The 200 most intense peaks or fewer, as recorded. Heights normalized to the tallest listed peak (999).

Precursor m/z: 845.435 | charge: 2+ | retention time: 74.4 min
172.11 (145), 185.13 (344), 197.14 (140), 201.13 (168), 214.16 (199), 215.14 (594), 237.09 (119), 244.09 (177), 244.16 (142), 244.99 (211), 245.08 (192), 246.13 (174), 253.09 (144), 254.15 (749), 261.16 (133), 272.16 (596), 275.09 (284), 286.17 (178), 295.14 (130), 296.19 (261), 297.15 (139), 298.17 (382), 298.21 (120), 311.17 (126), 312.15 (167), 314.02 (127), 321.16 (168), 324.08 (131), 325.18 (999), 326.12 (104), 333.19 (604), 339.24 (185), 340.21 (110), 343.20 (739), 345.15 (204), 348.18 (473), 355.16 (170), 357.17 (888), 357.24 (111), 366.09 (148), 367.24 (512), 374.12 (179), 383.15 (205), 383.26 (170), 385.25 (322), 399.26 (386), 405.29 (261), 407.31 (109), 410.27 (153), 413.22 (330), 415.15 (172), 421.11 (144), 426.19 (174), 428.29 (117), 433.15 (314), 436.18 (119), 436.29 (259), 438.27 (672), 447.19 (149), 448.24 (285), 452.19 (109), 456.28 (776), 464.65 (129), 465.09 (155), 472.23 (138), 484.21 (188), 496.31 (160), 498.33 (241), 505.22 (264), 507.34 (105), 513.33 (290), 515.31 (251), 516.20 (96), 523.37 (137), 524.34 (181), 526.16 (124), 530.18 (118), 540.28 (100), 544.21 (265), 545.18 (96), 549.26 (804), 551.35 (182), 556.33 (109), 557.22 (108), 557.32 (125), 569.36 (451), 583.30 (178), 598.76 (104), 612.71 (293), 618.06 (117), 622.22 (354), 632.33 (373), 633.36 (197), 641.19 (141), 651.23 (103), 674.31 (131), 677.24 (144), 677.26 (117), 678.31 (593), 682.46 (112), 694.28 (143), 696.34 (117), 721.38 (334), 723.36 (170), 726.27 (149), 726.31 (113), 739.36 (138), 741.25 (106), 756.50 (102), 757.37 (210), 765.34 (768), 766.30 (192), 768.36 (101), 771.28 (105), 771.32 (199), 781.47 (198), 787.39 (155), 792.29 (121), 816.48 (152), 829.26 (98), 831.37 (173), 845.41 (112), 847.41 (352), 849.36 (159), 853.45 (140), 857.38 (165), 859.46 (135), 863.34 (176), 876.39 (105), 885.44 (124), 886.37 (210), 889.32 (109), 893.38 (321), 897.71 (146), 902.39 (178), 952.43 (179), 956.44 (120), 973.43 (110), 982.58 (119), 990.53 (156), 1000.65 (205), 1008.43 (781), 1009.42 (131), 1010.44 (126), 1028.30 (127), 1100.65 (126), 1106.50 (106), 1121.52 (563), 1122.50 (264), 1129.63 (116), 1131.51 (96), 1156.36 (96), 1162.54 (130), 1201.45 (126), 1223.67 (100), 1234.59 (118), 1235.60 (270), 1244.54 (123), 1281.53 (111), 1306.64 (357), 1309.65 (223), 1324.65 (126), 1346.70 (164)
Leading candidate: LGTLALIDQSETDWK [99%]
Mods: none
Bond coverage: 9 of 14
Protein: inorganic diphosphatase (Ppa2, D4A830)
Position in protein: 184-198
Protein's organism: Rattus norvegicus
Precursor neutral mass: 1688.855 Da
Cleavage: one end was not made by the enzyme
Peaks accounted for: {"549.26": "y(4)+", "1008.43": "y(8)+", "456.28": "b(5)+", "765.34": "y(6)+", "254.15": "b(3)-H2O+", "343.20": "internal GTLA", "438.27": "b(5)-H2O+", "333.19": "y(2)+", "272.16": "b(3)+", "678.31": "y(5)+", "1121.52": "y(9)+", "367.24": "b(4)-H2O+", "569.36": "b(6)+", "399.26": "internal TLAL", "385.25": "b(4)+", "551.35": "b(6)-H2O+", "244.16": "a(3)+", "1009.42": "y(8)+ 13C", "298.21": "internal LAL", "1234.59": "y(10)+", "682.46": "b(7)+"}

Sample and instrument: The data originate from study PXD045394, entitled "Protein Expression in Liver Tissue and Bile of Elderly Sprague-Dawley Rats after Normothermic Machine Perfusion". The sample derives from Rattus norvegicus. The sample: strain: Sprague-Dawley; material: liver tissue. The protease here was trypsin. Source instrument: impact II.